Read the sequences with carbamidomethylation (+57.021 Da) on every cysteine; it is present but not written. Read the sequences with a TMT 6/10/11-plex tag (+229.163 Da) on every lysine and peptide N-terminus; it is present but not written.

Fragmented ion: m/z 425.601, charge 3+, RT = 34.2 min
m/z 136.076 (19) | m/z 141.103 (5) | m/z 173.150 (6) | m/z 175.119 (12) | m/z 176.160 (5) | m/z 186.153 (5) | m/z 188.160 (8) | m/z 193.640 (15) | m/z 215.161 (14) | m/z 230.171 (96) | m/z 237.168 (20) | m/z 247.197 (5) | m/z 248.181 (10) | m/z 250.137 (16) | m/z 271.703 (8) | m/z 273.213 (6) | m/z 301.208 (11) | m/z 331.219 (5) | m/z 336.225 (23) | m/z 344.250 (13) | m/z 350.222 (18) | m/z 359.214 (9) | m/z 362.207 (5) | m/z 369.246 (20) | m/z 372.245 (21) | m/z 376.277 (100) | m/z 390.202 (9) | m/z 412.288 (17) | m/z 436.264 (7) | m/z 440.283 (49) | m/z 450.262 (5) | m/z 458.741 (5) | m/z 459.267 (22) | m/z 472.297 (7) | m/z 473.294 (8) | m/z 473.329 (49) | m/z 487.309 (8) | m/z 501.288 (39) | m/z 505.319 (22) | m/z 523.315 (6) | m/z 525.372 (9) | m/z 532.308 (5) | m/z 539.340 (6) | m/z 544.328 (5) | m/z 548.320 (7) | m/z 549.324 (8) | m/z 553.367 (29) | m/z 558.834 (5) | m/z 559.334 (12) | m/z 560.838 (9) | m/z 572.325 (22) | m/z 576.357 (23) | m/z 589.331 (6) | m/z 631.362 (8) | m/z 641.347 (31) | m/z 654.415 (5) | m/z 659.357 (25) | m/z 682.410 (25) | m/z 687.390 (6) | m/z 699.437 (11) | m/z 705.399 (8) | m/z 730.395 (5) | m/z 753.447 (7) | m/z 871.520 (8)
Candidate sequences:
1. RALEAEK, probability 99%
Modifications: only the fixed ones | Molecular formula: C50[13C]8H101N13[15N]2O16 | Share of listed intensity explained: 43% | Backbone bonds with an ion: 5 of 6 | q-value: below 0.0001
Explained peaks:
m/z 136.076 (19) unassigned | m/z 141.103 (5) unassigned | m/z 173.150 (6) unassigned | m/z 175.119 (12) unassigned | m/z 176.160 (5) unassigned | m/z 186.153 (5) unassigned | m/z 188.160 (8) unassigned | m/z 193.640 (15) b1 2+ | m/z 215.161 (14) unassigned | m/z 230.171 (96) intact tag | m/z 237.168 (20) unassigned | m/z 247.197 (5) unassigned | m/z 248.181 (10) unassigned | m/z 250.137 (16) unassigned | m/z 271.703 (8) unassigned | m/z 273.213 (6) unassigned | m/z 301.208 (11) unassigned | m/z 331.219 (5) unassigned | m/z 336.225 (23) unassigned | m/z 344.250 (13) unassigned | m/z 350.222 (18) b4 2+ | m/z 359.214 (9) unassigned | m/z 362.207 (5) unassigned | m/z 369.246 (20) unassigned | m/z 372.245 (21) unassigned | m/z 376.277 (100) y1 | m/z 390.202 (9) unassigned | m/z 412.288 (17) unassigned | m/z 436.264 (7) unassigned | m/z 440.283 (49) b2-NH3 | m/z 450.262 (5) b6 2+ | m/z 458.741 (5) unassigned | m/z 459.267 (22) unassigned | m/z 472.297 (7) unassigned | m/z 473.294 (8) unassigned | m/z 473.329 (49) unassigned | m/z 487.309 (8) y2-H2O | m/z 501.288 (39) unassigned | m/z 505.319 (22) y2 | m/z 523.315 (6) unassigned | m/z 525.372 (9) unassigned | m/z 532.308 (5) unassigned | m/z 539.340 (6) unassigned | m/z 544.328 (5) unassigned | m/z 548.320 (7) unassigned | m/z 549.324 (8) unassigned | m/z 553.367 (29) b3-NH3 | m/z 558.834 (5) unassigned | m/z 559.334 (12) y3-NH3 | m/z 560.838 (9) unassigned | m/z 572.325 (22) unassigned | m/z 576.357 (23) y3 | m/z 589.331 (6) unassigned | m/z 631.362 (8) unassigned | m/z 641.347 (31) unassigned | m/z 654.415 (5) unassigned | m/z 659.357 (25) unassigned | m/z 682.410 (25) b4-NH3 | m/z 687.390 (6) y4-H2O | m/z 699.437 (11) b4 | m/z 705.399 (8) y4 | m/z 730.395 (5) unassigned | m/z 753.447 (7) b5-NH3 | m/z 871.520 (8) unassigned

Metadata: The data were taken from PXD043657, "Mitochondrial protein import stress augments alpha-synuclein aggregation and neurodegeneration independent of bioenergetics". Sampled organism(s): Mus musculus. The protease here was trypsin. Which instrument? Orbitrap Fusion Lumos.